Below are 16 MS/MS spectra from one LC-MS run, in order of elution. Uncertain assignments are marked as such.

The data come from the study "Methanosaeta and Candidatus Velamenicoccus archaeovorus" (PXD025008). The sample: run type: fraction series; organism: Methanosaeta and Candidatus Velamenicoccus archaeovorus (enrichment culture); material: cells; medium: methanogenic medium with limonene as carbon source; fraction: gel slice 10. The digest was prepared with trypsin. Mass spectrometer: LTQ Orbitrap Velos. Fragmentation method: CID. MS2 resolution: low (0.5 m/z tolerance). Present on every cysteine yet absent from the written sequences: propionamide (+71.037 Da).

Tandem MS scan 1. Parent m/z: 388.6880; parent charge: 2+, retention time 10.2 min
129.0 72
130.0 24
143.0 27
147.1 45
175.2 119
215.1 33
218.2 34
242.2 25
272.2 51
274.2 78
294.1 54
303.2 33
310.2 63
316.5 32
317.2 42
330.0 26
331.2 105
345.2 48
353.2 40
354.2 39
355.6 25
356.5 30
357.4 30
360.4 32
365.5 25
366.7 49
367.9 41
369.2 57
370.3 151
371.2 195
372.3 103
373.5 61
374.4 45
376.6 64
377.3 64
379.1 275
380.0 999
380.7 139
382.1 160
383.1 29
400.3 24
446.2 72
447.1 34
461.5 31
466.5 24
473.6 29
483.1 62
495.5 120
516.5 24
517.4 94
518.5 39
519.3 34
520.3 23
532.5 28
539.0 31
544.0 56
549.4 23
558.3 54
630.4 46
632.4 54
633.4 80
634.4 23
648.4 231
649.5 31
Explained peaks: no assignments
Best candidate: no confident match

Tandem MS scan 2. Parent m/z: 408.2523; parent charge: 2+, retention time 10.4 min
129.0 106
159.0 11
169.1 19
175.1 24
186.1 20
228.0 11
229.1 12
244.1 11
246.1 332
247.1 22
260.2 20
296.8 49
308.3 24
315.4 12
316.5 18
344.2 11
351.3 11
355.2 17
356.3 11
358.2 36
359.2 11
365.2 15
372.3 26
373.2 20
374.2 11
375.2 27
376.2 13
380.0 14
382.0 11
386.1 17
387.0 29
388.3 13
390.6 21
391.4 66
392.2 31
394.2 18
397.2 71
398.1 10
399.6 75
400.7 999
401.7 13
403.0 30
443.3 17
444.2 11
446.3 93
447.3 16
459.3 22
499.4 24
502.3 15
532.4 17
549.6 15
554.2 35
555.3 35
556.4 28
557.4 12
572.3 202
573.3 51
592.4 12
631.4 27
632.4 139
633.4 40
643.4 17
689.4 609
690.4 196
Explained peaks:
b2+: 186.1
b4+: 358.2
b5+: 459.3
b6+: 572.3
y1-H2O+: 129.0
b6-H2O+: 554.2
b6-NH3+: 555.3
b4+ isotope: 359.2
b6+ isotope: 573.3
Best candidate: GKTATLPK [long shot] or DKSIKPK [long shot]
More than one peptide fits the precursor and some of the fragments.

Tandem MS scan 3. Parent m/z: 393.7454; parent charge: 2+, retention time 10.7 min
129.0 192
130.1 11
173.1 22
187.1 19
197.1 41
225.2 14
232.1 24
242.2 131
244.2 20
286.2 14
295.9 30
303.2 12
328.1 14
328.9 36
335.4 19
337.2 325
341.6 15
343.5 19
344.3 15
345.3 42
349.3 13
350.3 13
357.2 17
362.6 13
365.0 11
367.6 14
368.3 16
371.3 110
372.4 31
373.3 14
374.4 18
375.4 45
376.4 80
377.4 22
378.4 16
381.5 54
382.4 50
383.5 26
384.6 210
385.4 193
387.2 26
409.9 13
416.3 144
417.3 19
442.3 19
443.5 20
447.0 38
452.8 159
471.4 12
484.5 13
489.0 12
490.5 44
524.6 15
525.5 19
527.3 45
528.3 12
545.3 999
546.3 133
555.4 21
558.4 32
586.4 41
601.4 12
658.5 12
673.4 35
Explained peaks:
y2+: 232.1
y3+: 345.3
y4+: 416.3
y5+: 545.3
y6+: 673.4
y6++: 337.2
b2+: 242.2
b3+: 371.3
b5+: 555.4
y5-H2O+: 527.3
parent-H2O++: 384.6
b3+ isotope: 372.4
y4+ isotope: 417.3
y5+ isotope: 546.3
Best candidate: IKEALGR [likely]

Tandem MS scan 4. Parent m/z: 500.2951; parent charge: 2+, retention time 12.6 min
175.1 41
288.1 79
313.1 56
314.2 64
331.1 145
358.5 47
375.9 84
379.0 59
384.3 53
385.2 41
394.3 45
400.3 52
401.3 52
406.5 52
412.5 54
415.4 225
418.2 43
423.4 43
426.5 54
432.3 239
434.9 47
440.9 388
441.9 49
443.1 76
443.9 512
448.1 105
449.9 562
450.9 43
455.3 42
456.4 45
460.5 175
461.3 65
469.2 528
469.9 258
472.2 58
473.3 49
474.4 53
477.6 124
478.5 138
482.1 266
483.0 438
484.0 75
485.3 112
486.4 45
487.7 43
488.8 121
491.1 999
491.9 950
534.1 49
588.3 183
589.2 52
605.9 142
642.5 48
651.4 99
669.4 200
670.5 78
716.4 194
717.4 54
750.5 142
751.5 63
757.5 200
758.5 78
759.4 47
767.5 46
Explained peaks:
y3+: 331.1
y5+: 588.3
y6+: 716.4
y7++: 415.4
y8++: 443.9
b6+: 669.4
b8++: 440.9
y3-H2O+: 313.1
y3-NH3+: 314.2
y4-NH3+: 443.1
b4-H2O+: 394.3
b6-H2O+: 651.4
parent-H2O++: 491.1
y5+ isotope: 589.2
b6+ isotope: 670.5
y6+ isotope: 717.4
Best candidate: LGLKKEPNT [near certain]
PTMs: none
Theoretical neutral mass: 998.5760 Da
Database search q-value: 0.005

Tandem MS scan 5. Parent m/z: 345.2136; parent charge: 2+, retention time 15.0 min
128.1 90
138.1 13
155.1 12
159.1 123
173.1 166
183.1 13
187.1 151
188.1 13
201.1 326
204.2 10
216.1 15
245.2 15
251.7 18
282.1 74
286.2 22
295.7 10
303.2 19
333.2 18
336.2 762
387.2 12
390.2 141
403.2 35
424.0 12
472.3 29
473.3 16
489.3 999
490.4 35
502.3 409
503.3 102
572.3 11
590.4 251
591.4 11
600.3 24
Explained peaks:
y4+: 390.2
y5+: 489.3
y6+: 590.4
b2+: 201.1
y2-NH3+: 187.1
y3-NH3+: 286.2
y5-NH3+: 472.3
b3-H2O+: 282.1
a2+: 173.1
parent-H2O++: 336.2
y5+ isotope: 490.4
y6+ isotope: 591.4
Best candidate: VTVSVGK [very likely]
PTMs: none
Theoretical neutral mass: 688.4119 Da
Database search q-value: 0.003

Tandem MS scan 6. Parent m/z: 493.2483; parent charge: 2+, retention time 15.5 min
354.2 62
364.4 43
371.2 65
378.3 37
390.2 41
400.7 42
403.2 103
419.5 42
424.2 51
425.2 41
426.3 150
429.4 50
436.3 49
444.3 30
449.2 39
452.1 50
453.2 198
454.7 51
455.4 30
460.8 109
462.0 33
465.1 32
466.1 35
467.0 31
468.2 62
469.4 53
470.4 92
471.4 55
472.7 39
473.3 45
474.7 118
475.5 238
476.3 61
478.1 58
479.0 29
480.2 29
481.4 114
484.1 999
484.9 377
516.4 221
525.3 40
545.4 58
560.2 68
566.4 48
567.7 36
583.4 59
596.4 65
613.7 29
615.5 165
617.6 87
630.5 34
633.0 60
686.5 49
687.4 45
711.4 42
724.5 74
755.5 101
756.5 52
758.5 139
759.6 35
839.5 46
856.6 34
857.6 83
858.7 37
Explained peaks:
y4+: 426.3
y5+: 525.3
y6+: 596.4
y8+: 724.5
b4+: 390.2
b6+: 560.2
parent-H2O++: 484.1
Best candidate: CSGAAVPGPR [long shot]

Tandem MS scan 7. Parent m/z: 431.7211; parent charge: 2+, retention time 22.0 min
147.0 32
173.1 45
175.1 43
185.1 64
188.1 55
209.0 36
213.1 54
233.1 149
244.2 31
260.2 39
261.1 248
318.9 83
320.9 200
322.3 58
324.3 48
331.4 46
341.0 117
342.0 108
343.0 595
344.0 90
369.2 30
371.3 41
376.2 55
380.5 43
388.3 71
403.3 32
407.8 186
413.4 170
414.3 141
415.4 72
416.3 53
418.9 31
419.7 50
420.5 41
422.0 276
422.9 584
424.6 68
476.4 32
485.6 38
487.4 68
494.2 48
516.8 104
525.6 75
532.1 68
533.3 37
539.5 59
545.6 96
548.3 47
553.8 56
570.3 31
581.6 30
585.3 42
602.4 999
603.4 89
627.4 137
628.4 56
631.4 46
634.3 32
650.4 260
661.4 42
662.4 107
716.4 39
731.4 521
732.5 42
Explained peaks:
y2+: 260.2
y4+: 487.4
y5+: 602.4
y6+: 731.4
b2+: 261.1
b3+: 376.2
b6+: 716.4
a2+: 233.1
parent-H2O++: 422.9
y6+ isotope: 732.5
Best candidate: MEDLNLK [likely]

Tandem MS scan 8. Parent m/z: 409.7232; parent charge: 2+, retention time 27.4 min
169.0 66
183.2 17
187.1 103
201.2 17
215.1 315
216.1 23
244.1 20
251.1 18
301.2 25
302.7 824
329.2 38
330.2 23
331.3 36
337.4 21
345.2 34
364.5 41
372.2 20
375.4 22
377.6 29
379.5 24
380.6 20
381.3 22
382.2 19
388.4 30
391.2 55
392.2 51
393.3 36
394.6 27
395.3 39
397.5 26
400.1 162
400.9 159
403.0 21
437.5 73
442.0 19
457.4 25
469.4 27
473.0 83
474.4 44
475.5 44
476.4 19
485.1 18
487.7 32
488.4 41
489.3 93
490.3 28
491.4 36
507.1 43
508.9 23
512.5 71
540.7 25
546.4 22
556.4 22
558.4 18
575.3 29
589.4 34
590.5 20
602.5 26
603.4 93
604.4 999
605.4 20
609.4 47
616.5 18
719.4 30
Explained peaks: no assignments
Best candidate: unknown

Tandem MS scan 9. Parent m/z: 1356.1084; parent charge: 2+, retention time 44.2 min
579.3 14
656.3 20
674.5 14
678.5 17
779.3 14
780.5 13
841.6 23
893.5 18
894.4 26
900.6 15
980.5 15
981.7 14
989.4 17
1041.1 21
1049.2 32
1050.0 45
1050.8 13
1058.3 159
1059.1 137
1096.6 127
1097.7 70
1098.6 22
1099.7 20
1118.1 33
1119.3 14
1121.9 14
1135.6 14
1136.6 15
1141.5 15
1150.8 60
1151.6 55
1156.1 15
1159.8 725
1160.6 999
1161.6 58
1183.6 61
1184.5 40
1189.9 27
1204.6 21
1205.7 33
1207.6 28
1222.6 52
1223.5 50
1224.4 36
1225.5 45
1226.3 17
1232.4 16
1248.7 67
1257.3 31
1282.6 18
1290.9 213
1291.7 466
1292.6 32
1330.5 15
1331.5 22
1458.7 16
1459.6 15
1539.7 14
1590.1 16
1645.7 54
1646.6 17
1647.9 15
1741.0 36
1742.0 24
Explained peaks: no assignments
Best candidate: no peptide assigned

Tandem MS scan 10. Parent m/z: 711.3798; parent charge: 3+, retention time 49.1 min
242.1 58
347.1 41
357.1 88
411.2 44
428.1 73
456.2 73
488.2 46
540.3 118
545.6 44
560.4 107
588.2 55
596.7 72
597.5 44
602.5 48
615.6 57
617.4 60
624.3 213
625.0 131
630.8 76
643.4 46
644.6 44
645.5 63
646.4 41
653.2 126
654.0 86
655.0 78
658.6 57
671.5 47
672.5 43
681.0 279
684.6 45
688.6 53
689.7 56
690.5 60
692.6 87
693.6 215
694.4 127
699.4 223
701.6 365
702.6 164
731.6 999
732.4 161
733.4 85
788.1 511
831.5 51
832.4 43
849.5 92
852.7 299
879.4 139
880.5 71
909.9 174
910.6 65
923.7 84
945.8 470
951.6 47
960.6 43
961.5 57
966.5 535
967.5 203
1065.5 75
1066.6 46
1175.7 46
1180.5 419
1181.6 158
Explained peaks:
y11++: 560.4
y12++: 624.3
y13++: 681.0
y14++: 731.6
y15++: 788.1
y16++: 852.7
y17++: 909.9
y18++: 945.8
b6+: 671.5
b11++: 617.4
y2-H2O+: 242.1
y3-NH3+: 357.1
b5-H2O+: 540.3
b6-H2O+: 653.2
Best candidate: EIADEITIQYGGSVKPGNIK [very likely]
PTMs: none
Theoretical neutral mass: 2131.1161 Da
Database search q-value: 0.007

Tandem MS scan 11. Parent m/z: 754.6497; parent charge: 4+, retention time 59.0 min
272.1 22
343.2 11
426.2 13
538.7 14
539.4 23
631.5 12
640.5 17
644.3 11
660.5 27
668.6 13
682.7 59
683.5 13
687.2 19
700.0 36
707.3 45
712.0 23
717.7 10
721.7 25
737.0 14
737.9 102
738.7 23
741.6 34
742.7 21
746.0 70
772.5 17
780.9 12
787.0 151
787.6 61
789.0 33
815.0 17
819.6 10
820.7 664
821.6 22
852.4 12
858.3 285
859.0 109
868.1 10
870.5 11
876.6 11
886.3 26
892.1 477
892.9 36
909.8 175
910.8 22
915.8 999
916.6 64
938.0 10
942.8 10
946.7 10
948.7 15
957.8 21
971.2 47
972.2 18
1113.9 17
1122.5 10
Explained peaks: no assignments
Best candidate: no peptide assigned

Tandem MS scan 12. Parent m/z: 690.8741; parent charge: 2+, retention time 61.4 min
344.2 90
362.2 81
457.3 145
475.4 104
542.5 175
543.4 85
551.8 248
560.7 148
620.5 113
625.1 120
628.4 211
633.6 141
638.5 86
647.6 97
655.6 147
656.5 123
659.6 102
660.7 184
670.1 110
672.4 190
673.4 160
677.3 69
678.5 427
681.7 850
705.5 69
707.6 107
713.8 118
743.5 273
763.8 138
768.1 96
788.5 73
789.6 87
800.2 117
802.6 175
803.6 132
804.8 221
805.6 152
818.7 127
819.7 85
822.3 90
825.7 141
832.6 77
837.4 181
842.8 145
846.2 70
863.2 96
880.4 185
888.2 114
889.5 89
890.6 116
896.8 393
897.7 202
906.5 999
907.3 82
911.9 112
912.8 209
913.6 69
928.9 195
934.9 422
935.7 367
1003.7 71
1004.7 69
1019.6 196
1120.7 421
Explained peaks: no assignments
Best candidate: no confident match

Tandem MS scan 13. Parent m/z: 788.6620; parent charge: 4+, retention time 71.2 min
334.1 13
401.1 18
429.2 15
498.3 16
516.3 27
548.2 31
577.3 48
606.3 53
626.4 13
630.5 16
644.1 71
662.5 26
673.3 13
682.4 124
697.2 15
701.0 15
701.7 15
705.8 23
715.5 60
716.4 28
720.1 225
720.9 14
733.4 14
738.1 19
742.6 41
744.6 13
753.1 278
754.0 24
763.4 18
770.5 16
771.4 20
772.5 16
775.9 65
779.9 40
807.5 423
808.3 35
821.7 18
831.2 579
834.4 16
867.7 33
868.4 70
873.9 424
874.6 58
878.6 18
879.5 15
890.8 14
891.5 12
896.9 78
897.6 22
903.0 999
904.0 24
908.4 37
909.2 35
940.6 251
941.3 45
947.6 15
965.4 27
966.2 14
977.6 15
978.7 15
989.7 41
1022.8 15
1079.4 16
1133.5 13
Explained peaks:
y17++: 908.4
y18++: 965.4
y19+++: 682.4
y20+++: 720.1
y21+++: 753.1
y22+++: 807.5
y23+++: 831.2
y24+++: 873.9
y25+++: 903.0
y26+++: 940.6
b6+: 662.5
b5-H2O+: 516.3
b7-H2O+: 715.5
b7-H2O+ isotope: 716.4
Best candidate: EGFLSQAYVLDISSPGLDRPLATAGDFRR [very likely]
PTMs: none
Theoretical neutral mass: 3150.6098 Da
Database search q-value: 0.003

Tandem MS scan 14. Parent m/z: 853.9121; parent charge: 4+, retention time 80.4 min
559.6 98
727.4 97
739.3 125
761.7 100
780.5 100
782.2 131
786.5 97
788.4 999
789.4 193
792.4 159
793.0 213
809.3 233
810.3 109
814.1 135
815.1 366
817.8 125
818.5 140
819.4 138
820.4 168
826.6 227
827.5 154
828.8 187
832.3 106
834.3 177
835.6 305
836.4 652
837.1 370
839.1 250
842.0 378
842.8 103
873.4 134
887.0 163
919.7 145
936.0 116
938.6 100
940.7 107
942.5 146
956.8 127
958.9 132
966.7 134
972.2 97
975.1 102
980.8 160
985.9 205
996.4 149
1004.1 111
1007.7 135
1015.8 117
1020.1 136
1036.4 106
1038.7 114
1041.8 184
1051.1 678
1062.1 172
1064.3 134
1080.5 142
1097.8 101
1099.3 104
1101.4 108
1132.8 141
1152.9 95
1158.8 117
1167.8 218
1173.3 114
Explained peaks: no assignments
Best candidate: no confident match

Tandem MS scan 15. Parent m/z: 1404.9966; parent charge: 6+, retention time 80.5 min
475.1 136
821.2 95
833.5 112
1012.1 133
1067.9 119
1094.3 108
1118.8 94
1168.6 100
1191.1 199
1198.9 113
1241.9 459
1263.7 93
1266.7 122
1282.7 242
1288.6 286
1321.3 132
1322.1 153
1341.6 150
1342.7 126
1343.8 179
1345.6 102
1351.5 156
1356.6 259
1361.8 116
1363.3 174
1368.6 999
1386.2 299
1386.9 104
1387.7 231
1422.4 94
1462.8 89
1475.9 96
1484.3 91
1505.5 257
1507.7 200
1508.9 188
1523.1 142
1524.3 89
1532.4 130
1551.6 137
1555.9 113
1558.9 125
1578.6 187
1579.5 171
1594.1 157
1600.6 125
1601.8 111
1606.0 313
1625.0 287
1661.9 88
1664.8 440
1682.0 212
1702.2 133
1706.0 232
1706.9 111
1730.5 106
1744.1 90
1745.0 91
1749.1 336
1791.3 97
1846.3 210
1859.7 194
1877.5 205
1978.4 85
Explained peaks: no assignments
Best candidate: none found

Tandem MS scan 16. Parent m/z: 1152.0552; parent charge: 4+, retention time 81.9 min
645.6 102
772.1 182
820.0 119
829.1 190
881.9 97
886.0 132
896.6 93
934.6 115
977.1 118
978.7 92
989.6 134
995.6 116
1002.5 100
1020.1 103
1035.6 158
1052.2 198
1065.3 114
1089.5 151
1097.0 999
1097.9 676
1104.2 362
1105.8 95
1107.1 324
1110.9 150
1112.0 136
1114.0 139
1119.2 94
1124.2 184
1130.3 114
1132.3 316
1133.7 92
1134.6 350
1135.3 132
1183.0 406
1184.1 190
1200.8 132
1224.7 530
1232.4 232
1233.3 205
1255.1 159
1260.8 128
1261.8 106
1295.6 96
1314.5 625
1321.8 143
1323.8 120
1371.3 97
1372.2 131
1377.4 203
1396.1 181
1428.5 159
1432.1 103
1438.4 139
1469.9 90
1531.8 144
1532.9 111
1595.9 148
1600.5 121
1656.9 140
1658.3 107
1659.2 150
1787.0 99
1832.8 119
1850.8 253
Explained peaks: no assignments
Best candidate: unidentified